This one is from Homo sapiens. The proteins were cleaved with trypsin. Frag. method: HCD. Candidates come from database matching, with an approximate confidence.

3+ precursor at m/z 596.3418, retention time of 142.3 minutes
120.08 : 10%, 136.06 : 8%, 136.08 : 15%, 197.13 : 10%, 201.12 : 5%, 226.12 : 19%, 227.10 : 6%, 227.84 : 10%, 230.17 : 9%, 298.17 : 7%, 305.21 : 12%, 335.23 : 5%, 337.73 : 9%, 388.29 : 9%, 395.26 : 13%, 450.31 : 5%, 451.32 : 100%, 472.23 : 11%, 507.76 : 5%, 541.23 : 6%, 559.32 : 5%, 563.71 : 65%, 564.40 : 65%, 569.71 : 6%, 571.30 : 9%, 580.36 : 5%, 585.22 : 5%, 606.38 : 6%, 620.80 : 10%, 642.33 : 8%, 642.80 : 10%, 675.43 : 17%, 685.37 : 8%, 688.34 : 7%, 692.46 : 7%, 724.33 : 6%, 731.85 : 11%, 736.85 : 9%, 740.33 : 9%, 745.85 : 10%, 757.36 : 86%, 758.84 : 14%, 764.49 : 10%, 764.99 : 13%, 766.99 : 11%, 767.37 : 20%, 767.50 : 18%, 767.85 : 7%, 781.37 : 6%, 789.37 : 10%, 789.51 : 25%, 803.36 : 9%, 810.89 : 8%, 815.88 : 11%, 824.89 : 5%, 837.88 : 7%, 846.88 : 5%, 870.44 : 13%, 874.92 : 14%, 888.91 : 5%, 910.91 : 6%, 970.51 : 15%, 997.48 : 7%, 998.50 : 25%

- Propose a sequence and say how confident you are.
  RWEVADLQPQLK[TMTpro] (confidence 0.99)

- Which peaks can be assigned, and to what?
  451.32 y1; 757.36 b6; 564.40 y2; 998.50 b8; 789.51 y4; 226.12 int QP; 675.43 y3-17; 970.51 a8; 870.44 b7; 395.26 y4^2; 305.21 intact tag; 472.23 b3; 740.33 b6-17; 571.30 b4; 642.33 b5; 692.46 y3

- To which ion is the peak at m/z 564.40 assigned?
  The ion observed at m/z 564.40 is y2. It represents the last 2 residues (LK), charge 1+.

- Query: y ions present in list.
  y1, y2, y3 and y4.

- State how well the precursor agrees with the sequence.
  -1.5 ppm, based on a calculated m/z of 596.3427.

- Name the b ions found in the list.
  b3, b4, b5, b6, b7 and b8.